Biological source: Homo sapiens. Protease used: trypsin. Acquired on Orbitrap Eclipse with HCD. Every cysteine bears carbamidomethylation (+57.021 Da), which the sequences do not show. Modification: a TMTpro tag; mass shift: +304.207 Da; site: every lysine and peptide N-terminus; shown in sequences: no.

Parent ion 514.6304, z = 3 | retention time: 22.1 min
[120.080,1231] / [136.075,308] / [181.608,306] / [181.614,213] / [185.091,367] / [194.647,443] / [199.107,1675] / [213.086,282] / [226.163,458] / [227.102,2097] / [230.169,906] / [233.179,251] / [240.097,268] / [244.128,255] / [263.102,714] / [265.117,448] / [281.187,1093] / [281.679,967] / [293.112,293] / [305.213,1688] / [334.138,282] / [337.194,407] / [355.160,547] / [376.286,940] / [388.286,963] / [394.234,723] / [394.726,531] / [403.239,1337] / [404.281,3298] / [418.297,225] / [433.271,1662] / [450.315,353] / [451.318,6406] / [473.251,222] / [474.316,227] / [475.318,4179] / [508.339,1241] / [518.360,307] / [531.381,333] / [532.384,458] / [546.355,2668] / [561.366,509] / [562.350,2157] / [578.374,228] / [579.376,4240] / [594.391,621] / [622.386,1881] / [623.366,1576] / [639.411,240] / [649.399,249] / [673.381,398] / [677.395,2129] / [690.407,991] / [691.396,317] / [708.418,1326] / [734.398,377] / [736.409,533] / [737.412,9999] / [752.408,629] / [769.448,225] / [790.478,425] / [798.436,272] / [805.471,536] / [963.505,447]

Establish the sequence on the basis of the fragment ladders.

The 3+ precursor ion, m/z 514.6304, has neutral mass 1540.869 Da.

y ions read from the C-terminal end; the starting point is water plus a proton (19.018):
y1 451.318: +432.300 = K(+304.21)
y2 579.376: +128.058 = Q
y3 708.418: +129.042 = E
y4 805.471: +97.053 = P
Last y ion to MH+: 736.41 = a stretch that the mass alone does not identify

b ions, from the N-terminus, starting at a proton (1.007):
b1 404.281: +403.274 = V with the terminal +304.21
b2 475.318: +71.037 = A
b3 622.386: +147.068 = F
b4 737.412: +115.026 = D
b6 963.505: +226.093 = a gap that fits E + P (order open)
Remaining mass between the last b ion and MH+ - H2O: 560.36 = a gap that fits K(+304.21) + Q (order open)

The matching sequence is VAFDPEQK, which has a calculated mass of 1540.875 Da.

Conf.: 99%
Peak labels: 737.412 b4, 451.318 y1, 579.376 y2, 475.318 b2, 404.281 b1, 562.350 y2-NH3, 227.102 internal-PE, 622.386 b3, 305.213 whole tag, 199.107 internal-PE-CO, 403.239 y4^2+, 708.418 y3, 120.080 imm(F), 690.407 y3-H2O, 281.679 y2-NH3^2+, 376.286 a1, 394.234 y4-H2O^2+, 263.102 internal-FD, 594.391 a3, 355.160 internal-PEQ, 805.471 y4, 394.726 y4-NH3^2+, 561.366 y2-H2O, 226.163 y1^2+, 963.505 b6, 185.091 internal-DP-CO, 691.396 y3-NH3, 334.138 internal-AFD, 213.086 internal-DP